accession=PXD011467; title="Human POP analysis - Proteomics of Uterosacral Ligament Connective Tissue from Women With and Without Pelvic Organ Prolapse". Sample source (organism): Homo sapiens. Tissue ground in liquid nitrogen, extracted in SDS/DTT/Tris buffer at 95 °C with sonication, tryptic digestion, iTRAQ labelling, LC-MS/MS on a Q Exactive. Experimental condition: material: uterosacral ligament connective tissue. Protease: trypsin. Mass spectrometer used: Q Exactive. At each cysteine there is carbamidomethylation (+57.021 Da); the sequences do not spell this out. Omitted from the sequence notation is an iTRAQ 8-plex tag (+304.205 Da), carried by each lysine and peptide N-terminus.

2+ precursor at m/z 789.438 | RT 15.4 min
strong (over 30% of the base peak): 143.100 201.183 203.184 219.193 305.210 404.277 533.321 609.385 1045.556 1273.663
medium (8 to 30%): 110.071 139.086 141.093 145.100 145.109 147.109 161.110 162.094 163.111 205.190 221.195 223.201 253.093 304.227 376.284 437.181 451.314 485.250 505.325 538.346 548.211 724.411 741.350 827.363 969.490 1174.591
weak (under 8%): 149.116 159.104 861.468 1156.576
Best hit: VEPSHDASK
Confidence: 0.99
Calculated mass: 1576.8670 Da
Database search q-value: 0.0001
Protein's organism: Homo sapiens
Neutral mass: 1576.861 Da
Explained peaks: immonium H 110.071 | internal HD 253.093 | tag ion 305.210 | a1 376.284 | b1 404.277 | y1 451.314 | b6²⁺ 485.250 | a2 505.325 | b2 533.321 | y2 538.346 | y3 609.385 | y4 724.411 | y5 861.468 | b6 969.490 | y7 1045.556 | y8-H2O 1156.576 | y8 1174.591